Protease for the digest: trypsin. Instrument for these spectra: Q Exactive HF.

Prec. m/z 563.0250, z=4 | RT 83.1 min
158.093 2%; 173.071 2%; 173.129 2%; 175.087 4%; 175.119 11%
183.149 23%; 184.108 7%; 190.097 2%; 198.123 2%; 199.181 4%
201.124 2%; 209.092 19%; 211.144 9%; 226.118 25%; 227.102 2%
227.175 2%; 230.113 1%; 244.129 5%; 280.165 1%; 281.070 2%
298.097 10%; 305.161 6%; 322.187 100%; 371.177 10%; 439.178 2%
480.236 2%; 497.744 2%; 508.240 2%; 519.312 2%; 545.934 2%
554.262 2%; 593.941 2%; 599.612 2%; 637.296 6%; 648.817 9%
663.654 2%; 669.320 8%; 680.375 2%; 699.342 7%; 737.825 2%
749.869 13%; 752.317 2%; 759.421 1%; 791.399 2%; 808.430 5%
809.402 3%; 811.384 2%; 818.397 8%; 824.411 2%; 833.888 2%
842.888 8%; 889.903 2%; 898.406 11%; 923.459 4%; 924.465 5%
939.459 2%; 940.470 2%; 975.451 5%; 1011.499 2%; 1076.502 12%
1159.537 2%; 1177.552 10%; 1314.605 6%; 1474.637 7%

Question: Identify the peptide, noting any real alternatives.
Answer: DKPIC(cam)HTTGAFLRDEADFR 99%

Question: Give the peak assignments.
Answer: 158.093 = y1-NH3, 175.119 = y1, 183.149 = internal PI-CO, 211.144 = internal PI, 226.118 = b2-H2O, 227.102 = b2-NH3, 230.113 = internal TGA, 244.129 = b2, 298.097 = internal C(cam)H, 305.161 = y2-NH3, 322.187 = y2, 371.177 = internal PIC(cam), 545.934 = y14³⁺, 637.296 = y5, 648.817 = y11²⁺, 669.320 = y17³⁺, 699.342 = y12²⁺, 749.869 = y13²⁺, 752.317 = y6, 809.402 = y14-H2O²⁺, 818.397 = y14²⁺, 889.903 = y15-NH3²⁺, 898.406 = y15²⁺